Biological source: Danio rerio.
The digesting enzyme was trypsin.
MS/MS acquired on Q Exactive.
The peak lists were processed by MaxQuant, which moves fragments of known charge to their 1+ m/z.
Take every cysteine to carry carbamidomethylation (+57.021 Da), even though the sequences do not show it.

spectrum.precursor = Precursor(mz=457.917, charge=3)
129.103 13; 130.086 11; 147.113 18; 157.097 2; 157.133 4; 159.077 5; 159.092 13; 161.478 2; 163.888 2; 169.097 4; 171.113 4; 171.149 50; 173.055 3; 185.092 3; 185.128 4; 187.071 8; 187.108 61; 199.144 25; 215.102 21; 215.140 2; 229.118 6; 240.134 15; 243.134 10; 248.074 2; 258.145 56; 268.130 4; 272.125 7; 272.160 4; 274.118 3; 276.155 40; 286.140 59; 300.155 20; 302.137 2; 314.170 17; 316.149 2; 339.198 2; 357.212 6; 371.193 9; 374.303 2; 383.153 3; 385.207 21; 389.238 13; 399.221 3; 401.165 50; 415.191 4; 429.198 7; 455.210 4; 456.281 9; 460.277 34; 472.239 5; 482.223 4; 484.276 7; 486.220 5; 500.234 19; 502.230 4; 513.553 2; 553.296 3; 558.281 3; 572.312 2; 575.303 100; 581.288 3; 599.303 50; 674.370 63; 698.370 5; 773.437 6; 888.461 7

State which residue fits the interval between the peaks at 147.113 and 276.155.
It works out to 129.042, which fits glutamate (E) (residue mass 129.043).

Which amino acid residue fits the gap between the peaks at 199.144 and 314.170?
Observed 115.026, residue mass 115.027, matched to aspartate (D).

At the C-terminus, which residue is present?
Lysine, K.

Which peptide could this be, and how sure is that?
VVDGLDVVDAIEK
Assignment confidence: confident, 99%
Not ruled out: none

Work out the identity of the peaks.
129.10: y1-H2O+ | 130.09: y1-NH3+ | 147.11: y1+ | 157.13: int. AI-CO | 159.08: int. DA-CO | 171.11: int. GL | 171.15: a2+ | 173.06: int. DG | 185.13: int. AI | 187.07: int. DA | 187.11: int. VD-CO | 199.14: b2+ | 215.10: int. VD | 215.14: int. IE-CO | 229.12: int. LD | 243.13: int. IE | 258.15: y2-H2O+ | 272.13: int. VDG | 276.16: y2+ | 286.14: int. DGL | 300.16: int. DAI | 314.17: b3+ | 371.19: b4+ | 385.21: int. VDGL | 389.24: y3+ | 399.22: int. VDAI | 401.17: int. DGLD | 429.20: int. DVVD | 456.28: a5+ | 460.28: y4+ | 484.28: b5+ | 558.28: y5-NH3+ | 575.30: y5+ | 581.29: b6-H2O+ | 599.30: b6+ | 674.37: y6+ | 698.37: b7+ | 773.44: y7+ | 888.46: y8+

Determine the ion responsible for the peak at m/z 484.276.
The annotation at m/z 484.276 is b5+, which stands for the first 5 residues (VVDGL), charge 1+.

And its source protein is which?
Peptidyl-prolyl cis-trans isomerase (ppiab, Q6PC53), residues 132 to 144.